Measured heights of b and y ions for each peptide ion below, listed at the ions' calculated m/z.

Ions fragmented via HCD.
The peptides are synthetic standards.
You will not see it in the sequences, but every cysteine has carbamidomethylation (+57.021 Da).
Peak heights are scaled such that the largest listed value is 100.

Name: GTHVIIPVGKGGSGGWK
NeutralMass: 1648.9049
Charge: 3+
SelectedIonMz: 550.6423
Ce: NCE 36
productMz: [648.310, 833.426, 296.135, 515.277, 508.288, 395.204, 621.372, 1029.548, 147.113, 417.217, 932.495, 591.289, 776.405, 447.235, 333.192, 388.706, 534.267, 359.716, 571.819, 390.214, 466.751, 159.076, 677.896, 628.362, 1142.632]
height: [100, 85, 63, 61, 60, 54, 49, 46, 24, 17, 17, 14, 14, 10, 9, 9, 9, 8, 8, 7, 6, 4, 4, 2, 2]
ann: ["y7", "y9", "b3", "y11++", "b5", "b4", "b6", "y11", "y1", "y9++", "y10", "y6", "y8", "y4", "y2", "y8++", "y5", "b7++", "y12++", "y3", "y10++", "b2", "y14++", "y13++", "y12"]

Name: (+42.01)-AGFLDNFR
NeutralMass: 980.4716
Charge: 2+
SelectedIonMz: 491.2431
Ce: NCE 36
productMz: [664.341, 551.257, 436.230, 175.119, 868.431, 318.145, 171.076, 322.187, 811.410, 332.674]
height: [100, 65, 43, 17, 17, 10, 7, 5, 5, 2]
ann: ["y5", "y4", "y3", "y1", "y7", "b3", "b2", "y2", "y6", "y5++"]

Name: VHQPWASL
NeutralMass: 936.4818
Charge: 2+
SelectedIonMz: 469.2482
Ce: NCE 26
productMz: [219.134, 132.102, 719.362, 365.193, 237.135, 648.325, 324.666, 360.185, 573.303, 290.171, 403.701, 110.071, 701.362]
height: [100, 72, 66, 58, 23, 19, 11, 7, 7, 6, 6, 4, 4]
ann: ["y2", "y1", "b6", "b3", "b2", "b5", "b5++", "b6++", "y5", "y3", "b7++", "imm. H", "y6"]

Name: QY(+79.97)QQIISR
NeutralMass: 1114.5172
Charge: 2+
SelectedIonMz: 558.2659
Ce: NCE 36
productMz: [375.235, 262.151, 488.319, 175.119, 616.378, 372.096, 744.436, 500.154, 987.466]
height: [100, 83, 61, 51, 47, 43, 43, 24, 15]
ann: ["y3", "y2", "y4", "y1", "y5", "b2", "y6", "b3", "y7"]

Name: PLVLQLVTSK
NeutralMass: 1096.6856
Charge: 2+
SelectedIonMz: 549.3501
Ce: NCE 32
productMz: [211.144, 887.556, 788.488, 310.213, 335.193, 1000.640, 675.404, 547.345, 434.261, 234.145, 664.439, 147.113, 551.355, 423.297, 763.508]
height: [100, 65, 50, 34, 25, 21, 20, 15, 13, 11, 8, 7, 7, 6, 2]
ann: ["b2", "y8", "y7", "b3", "y3", "y9", "y6", "y5", "y4", "y2", "b6", "y1", "b5", "b4", "b7"]

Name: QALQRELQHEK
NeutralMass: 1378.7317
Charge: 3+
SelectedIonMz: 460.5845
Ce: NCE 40
productMz: [147.113, 276.155, 413.214, 534.283, 839.473, 590.825, 541.273, 470.254, 617.320, 626.344, 654.357, 200.103, 783.400, 552.799, 207.111, 313.187]
height: [100, 94, 58, 47, 42, 40, 28, 25, 20, 18, 18, 13, 12, 11, 8, 5]
ann: ["y1", "y2", "y3", "y8++", "b7", "y9++", "y4", "y7++", "b10++", "y10++", "y5", "b2", "y6", "b9++", "y3++", "b3"]

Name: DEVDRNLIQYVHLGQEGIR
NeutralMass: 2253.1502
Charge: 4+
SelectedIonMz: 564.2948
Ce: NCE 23
productMz: [650.344, 670.701, 245.077, 637.678, 842.400, 421.704, 586.315, 706.886, 478.246, 729.316, 455.249, 471.593, 504.783, 433.898, 772.431, 955.484, 175.119, 344.145, 365.162, 599.336, 713.715, 909.490]
height: [100, 92, 33, 33, 29, 23, 21, 21, 12, 8, 6, 6, 6, 4, 4, 4, 2, 2, 2, 2, 2, 2]
ann: ["y11++", "y17+++", "b2", "y16+++", "b7", "b7++", "y10++", "y12++", "b8++", "b6", "y8++", "y12+++", "y9++", "y11+++", "y7", "b8", "y1", "b3", "b6++", "y15+++", "y18+++", "y8"]

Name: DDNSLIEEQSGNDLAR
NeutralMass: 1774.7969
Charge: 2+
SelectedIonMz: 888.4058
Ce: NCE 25
productMz: [1118.507, 1231.591, 989.465, 732.363, 860.422, 545.220, 432.136, 645.331, 658.304, 1344.675, 345.104, 1431.707, 175.119, 246.156, 359.240, 916.389, 787.347, 231.061, 474.267, 588.310, 672.841, 773.379, 1044.448, 1131.480, 1530.655]
height: [100, 68, 37, 29, 22, 21, 16, 16, 13, 13, 9, 8, 6, 6, 6, 5, 4, 3, 3, 3, 2, 2, 2, 2, 2]
ann: ["y10", "y11", "y9", "y7", "y8", "b5", "b4", "y6", "b6", "y12", "b3", "y13", "y1", "y2", "y3", "b8", "b7", "b2", "y4", "y5", "y12++", "y14++", "b9", "b10", "b14"]

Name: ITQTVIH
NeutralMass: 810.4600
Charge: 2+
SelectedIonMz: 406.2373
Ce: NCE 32
productMz: [156.077, 269.161, 469.277, 698.383, 215.139, 368.229, 597.336, 543.314, 349.695, 299.171, 444.245]
height: [100, 62, 28, 26, 14, 14, 10, 3, 2, 1, 1]
ann: ["y1", "y2", "y4", "y6", "b2", "y3", "y5", "b5", "y6++", "y5++", "b4"]

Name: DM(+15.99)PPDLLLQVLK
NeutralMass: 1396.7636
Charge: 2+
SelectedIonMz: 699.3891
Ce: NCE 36
productMz: [568.358, 263.070, 1038.656, 1135.708, 519.832, 147.113, 260.197, 600.408, 941.603, 826.576, 713.492, 487.324, 359.265, 360.122, 471.305, 798.370]
height: [100, 44, 43, 42, 30, 25, 24, 19, 17, 15, 14, 13, 10, 2, 1, 1]
ann: ["y10++", "b2", "y9", "y10", "y9++", "y1", "y2", "y5", "y8", "y7", "y6", "y4", "y3", "b3", "y8++", "b7"]

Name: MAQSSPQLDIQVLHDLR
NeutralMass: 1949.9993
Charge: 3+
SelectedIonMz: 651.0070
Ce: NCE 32
productMz: [723.907, 288.203, 767.423, 540.289, 653.373, 810.939, 880.500, 1108.611, 203.085, 1221.695, 752.441, 331.143, 993.584, 175.119, 611.351, 403.230, 910.487, 554.809, 675.380, 497.296, 1446.806, 874.968, 1349.754, 270.648, 327.190, 418.175, 505.208, 376.724, 440.754, 958.430, 730.319]
height: [100, 52, 29, 28, 28, 28, 25, 24, 23, 20, 19, 18, 17, 11, 11, 8, 8, 7, 7, 6, 6, 5, 4, 3, 3, 3, 3, 2, 2, 2, 1]
ann: ["y12++", "y2", "y13++", "y4", "y5", "y14++", "y7", "y9", "b2", "y10", "y6", "b3", "y8", "y1", "y10++", "y3", "y16++", "y9++", "y11++", "y8++", "y12", "y15++", "y11", "y4++", "y5++", "b4", "b5", "y6++", "y7++", "b9", "b7"]

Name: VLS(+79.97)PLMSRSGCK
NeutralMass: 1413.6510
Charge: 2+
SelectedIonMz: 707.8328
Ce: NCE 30
productMz: [518.257, 1035.507, 825.371, 694.330, 380.158, 938.455, 601.757, 213.160, 147.113, 451.197, 590.295, 1202.506, 364.165]
height: [100, 76, 60, 31, 28, 26, 17, 15, 9, 6, 6, 6, 5]
ann: ["y9++", "y9", "y7", "y6", "b3", "y8", "y10++", "b2", "y1", "y4", "b5", "y10", "y3"]

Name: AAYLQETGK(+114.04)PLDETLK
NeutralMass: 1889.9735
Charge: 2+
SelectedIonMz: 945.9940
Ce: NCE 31
productMz: [306.145, 1114.610, 1215.658, 1057.589, 1344.701, 419.229, 1472.759, 547.287, 676.330, 793.425, 147.113, 529.298, 736.883, 777.378, 1585.843, 701.354, 834.399, 874.957, 557.809, 816.399, 143.081, 672.854]
height: [100, 79, 74, 46, 45, 22, 19, 9, 9, 9, 8, 5, 5, 5, 5, 4, 4, 4, 3, 3, 2, 2]
ann: ["b3", "y9", "y10", "y8", "y11", "b4", "y12", "b5", "b6", "y13++", "y1", "y8++", "y12++", "b7", "y13", "b12++", "b8", "y14++", "y9++", "b14++", "b2", "y11++"]